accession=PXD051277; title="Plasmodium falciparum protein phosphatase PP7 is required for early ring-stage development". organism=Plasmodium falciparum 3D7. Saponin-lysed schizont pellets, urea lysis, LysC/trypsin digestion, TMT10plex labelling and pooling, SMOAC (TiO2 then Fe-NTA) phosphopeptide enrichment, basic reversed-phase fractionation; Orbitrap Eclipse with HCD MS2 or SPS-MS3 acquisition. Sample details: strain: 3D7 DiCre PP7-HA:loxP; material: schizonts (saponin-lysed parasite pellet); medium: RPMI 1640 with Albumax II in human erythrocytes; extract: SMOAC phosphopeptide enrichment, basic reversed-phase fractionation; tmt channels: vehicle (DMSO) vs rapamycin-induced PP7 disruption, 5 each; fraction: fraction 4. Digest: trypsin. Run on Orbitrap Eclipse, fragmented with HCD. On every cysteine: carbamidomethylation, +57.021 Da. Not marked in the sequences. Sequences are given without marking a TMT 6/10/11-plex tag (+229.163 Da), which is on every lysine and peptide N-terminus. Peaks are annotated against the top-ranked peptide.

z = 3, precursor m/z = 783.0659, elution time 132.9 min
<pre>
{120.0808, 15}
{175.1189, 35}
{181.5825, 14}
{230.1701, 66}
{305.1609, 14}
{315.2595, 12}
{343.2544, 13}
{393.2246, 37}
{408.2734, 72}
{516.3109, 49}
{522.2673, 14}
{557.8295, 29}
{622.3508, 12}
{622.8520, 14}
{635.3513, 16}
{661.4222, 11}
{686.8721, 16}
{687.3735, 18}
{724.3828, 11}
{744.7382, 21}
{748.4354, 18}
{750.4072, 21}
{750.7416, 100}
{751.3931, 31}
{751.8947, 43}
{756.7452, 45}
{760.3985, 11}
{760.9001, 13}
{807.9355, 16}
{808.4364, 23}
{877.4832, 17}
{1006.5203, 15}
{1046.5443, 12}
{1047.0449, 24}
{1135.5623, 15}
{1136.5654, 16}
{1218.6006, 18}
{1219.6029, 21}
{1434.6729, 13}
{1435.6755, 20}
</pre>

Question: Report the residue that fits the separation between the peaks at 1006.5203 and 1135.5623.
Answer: Peak-to-peak difference 129.0420; matches glutamate (E), residue mass 129.0426.

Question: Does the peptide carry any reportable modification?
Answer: Yes, it is modified: phosphorylation on T6.

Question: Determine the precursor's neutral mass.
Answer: By the relation M = (m/z − 1.00728) × 3, M is 2346.176 Da.

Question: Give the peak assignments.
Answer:
ion	m/z
y1 +R	175.1189
y3 +AF	393.2246
y4 +E	522.2673
y5 +I	635.3513
y6 +L	748.4354
y7 +E	877.4832
y8 +E	1006.5203
y9 +E	1135.5623
b1 +L	343.2544
b3^2 +KD	408.2734
b5^2 +TD	516.3109
y2-17	305.1609
y10-98	1218.6006
y12-98	1434.6729
b6-98^2	557.8295
b7-98^2	622.3508
b8-98^2	686.8721
b9-98^2	751.3931
b10-98^2	807.9355
a1	315.2595
p-98^3	750.4072
imm(F)	120.0808
tag ion	230.1701
b7-98^2 iso1	622.8520
b8-98^2 iso1	687.3735
b9-98^2 iso1	751.8947
b10-98^2 iso1	808.4364
y9 iso1	1136.5654
y10-98 iso1	1219.6029
y12-98 iso1	1435.6755

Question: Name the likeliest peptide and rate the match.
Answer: LKDTDT[Phospho]EEELIEAFR [0.99]

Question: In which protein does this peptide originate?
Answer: Calmodulin (CAM, P62203), residues 77 to 91.

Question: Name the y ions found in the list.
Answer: y1, y3, y4, y5, y6, y7, y8 and y9.

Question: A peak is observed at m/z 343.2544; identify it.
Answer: The m/z 343.2544 peak is b1, meaning the first residue (L), charge 1+.

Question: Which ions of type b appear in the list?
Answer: b1, b3 and b5.